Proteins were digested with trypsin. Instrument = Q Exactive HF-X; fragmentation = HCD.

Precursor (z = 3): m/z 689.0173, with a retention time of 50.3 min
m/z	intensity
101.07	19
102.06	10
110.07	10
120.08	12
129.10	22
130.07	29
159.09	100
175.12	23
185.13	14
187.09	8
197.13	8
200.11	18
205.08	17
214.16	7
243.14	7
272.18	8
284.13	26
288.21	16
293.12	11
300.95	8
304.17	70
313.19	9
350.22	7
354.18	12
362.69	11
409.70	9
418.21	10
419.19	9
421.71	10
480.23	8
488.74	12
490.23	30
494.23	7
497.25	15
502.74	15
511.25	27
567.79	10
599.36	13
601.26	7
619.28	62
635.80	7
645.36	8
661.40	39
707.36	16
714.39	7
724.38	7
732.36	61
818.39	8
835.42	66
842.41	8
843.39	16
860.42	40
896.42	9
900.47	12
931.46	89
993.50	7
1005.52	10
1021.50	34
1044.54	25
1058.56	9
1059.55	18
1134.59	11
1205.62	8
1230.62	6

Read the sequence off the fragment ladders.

The uncharged mass of the precursor at m/z 689.0173 (3+) is 2064.030 Da.

y series read C-terminus first; origin at water plus a proton (19.018):
y1 175.12: +156.10 = R
y2 304.17: +129.05 = E
y3 419.19: +115.02 = D
y4 490.23: +71.04 = A
y5 619.28: +129.05 = E
y6 732.36: +113.08 = L/I
y7 860.42: +128.06 = Q
y8 931.46: +71.04 = A
y9 1044.54: +113.08 = L/I
y10 1230.62: +186.08 = W
Remainder from the last y ion to MH+: 834.42 = a gap (residues unknown)

From a start of one proton (1.007), the b ions read from the N-terminal end:
b ion 350.22: +349.21 = a gap (residues unknown)
b ion 707.36: +357.14 = a gap (residues unknown)
b ion 835.42: +128.06 = Q
b ion 1021.50: +186.08 = W
b ion 1134.59: +113.09 = L/I
b ion 1205.62: +71.03 = A

The steps fix [349.21][357.14]QWLAQLEADER, where a mass stands for residues that they leave open. Each L may be isoleucine.

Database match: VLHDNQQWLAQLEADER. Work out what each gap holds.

VLH weighs 349.211, for the gap of 349.21.
DNQ weighs 357.128, for the gap of 357.14.
The whole peptide comes to 2064.002 Da, against 2064.030 measured.

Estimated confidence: 99%
Annotated peaks:
imm W: 159.09
y(8): 931.46
y(2): 304.17
b(7): 835.42
y(5): 619.28
y(6): 732.36
y(7): 860.42
b(8): 1021.50
y(4): 490.23
b(8)^2: 511.25
y(9): 1044.54
y(1): 175.12
imm Q: 101.07
int. AQ: 200.11
b(6): 707.36
y(7)-NH3: 843.39
b(8)-NH3^2: 502.74
int. LA: 185.13
b(6)^2: 354.18
b(9): 1134.59
imm E: 102.06
y(7)-H2O^2: 421.71
imm H: 110.07
b(9)^2: 567.79
b(7)^2: 418.21
b(7)-NH3^2: 409.70
int. LAQ: 313.19
y(3): 419.19
b(10): 1205.62
b(7)-NH3: 818.39
y(7)-H2O: 842.41
int. LHDN: 480.23
a(8): 993.50
int. LE: 243.14
y(5)-H2O: 601.26
b(3): 350.22
y(10): 1230.62